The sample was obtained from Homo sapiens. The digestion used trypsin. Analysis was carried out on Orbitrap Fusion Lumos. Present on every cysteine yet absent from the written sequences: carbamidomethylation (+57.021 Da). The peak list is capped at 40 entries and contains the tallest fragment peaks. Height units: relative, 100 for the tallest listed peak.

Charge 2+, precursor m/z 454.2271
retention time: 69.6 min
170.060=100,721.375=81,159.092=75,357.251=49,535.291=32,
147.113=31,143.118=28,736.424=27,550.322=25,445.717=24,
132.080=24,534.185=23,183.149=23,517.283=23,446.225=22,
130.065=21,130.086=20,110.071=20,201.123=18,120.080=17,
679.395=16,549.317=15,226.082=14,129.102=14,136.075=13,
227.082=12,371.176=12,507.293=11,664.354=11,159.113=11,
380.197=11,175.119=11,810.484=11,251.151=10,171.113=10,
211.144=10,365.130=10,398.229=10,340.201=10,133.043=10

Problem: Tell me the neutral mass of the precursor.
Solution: 906.440 Da [(m/z − 1.00728) × 2].

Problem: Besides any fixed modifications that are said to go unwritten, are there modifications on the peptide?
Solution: No, nothing to report.

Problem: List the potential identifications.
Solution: WGFCPIK 0.99

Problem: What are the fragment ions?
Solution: 721.375 = y6, 159.092 = W immonium, 357.251 = y3, 147.113 = y1, 445.717 = precursor-17^2+, 517.283 = y4, 130.086 = y1-17, 120.080 = F immonium, 129.102 = y1-18, 371.176 = int(CPI), 664.354 = y5, 365.130 = int(GFC), 133.043 = C(cam) immonium